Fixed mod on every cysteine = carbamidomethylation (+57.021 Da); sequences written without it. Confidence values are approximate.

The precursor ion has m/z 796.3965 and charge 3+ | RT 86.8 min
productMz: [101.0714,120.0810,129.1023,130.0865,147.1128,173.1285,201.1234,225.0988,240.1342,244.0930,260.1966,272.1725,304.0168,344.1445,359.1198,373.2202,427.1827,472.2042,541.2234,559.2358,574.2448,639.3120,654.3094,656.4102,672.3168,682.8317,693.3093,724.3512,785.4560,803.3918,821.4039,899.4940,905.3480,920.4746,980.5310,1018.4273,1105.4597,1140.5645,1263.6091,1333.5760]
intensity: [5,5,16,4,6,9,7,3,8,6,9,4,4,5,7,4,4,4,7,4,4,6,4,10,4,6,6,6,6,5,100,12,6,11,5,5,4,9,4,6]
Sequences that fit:
#1 EKLDDIEKCDEINEGLLTPR [0.90]
PTMs: only the fixed ones; Formula: C100H167N27O38S; Precursor error: -0.4 ppm; Cleavages seen: 5 of 19
Marked peaks: [(899.4940, "y8"), (656.4102, "y6"), (240.1342, "b2-H2O"), (785.4560, "y7"), (272.1725, "y2"), (373.2202, "y3")]

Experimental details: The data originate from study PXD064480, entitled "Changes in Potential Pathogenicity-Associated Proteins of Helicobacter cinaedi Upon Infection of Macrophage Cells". The sample was sourced from Helicobacter cinaedi CCUG 18818 = ATCC BAA-847. Conditions of this sample: strain: ATCC BAA-847. Proteins were digested with trypsin. The experiment used Q Exactive HF as its mass spectrometer.